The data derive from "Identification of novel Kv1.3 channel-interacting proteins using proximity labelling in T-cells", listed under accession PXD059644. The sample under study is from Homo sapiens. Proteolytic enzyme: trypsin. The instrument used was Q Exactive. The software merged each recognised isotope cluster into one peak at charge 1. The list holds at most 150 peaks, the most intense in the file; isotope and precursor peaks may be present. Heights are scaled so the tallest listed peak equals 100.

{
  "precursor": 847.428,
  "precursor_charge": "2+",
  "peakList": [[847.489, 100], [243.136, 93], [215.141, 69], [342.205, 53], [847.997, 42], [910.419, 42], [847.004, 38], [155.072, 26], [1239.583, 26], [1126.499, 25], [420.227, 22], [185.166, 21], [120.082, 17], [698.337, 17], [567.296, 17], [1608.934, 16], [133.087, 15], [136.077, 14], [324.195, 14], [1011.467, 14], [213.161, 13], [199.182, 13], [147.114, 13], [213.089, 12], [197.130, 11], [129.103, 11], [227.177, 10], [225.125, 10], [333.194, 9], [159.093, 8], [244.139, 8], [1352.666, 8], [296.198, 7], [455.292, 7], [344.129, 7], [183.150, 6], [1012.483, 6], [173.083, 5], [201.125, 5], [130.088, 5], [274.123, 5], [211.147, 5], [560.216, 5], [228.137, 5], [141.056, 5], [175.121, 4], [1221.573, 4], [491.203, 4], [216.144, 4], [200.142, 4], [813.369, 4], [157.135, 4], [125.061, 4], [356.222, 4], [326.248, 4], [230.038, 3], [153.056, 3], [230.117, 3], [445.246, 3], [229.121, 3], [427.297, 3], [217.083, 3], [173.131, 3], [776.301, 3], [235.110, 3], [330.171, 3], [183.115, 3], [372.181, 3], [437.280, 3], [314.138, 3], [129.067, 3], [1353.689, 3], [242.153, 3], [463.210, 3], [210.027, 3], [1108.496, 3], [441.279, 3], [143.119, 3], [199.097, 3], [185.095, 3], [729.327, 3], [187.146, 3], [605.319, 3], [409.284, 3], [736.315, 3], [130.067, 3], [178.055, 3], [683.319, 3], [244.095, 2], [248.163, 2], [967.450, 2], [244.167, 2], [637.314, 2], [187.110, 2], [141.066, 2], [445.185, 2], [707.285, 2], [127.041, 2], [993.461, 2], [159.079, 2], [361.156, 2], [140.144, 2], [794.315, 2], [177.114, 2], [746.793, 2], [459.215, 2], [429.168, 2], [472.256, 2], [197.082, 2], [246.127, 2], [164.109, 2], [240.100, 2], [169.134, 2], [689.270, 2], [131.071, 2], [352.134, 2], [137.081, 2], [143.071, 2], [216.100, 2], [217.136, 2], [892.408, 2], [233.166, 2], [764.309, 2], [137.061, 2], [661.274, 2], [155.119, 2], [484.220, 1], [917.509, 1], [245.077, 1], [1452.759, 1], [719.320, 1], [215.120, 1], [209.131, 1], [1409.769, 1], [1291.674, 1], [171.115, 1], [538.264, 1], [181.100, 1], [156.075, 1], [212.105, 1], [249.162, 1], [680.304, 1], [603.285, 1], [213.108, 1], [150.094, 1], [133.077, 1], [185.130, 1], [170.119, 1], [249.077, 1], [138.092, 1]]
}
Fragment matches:
mz,ion
120.082,F immonium
129.103,y1-18
130.088,y1-17
147.114,y1
159.093,W immonium
185.095,PD-28 internal
185.166,IV-28 internal
199.182,II-28 internal
201.125,ID-28 internal
213.089,PD internal
213.161,IV internal
215.141,a2
216.144,a2 13C
217.083,DT internal
225.125,b2-18
227.177,II internal
229.121,ID internal
235.110,FS internal
243.136,b2
244.139,b2 13C
246.127,SW-28 internal
274.123,SW internal
314.138,DTP internal
324.195,b3-18
326.248,IVI internal
330.171,IDT internal
333.194,y2
342.205,b3
344.129,PDM internal
420.227,y3
427.297,a4
429.168,DTPD internal
437.280,b4-18
455.292,b4
491.203,PDMF internal
567.296,y4
698.337,y5
764.309,PDMFSW internal
813.369,y6
892.408,y7-18
910.419,y7
993.461,y8-18
1011.467,y8
1126.499,y9
1221.573,y10-18
1239.583,y10
1352.666,y11
Match: EIVIIDTPDMFSWK
Confidence: 99%
Elemental formula: C79H120N16O23S
Monoisotopic mass: 1692.8433 Da
Share of listed intensity explained: 56%
Species: Homo sapiens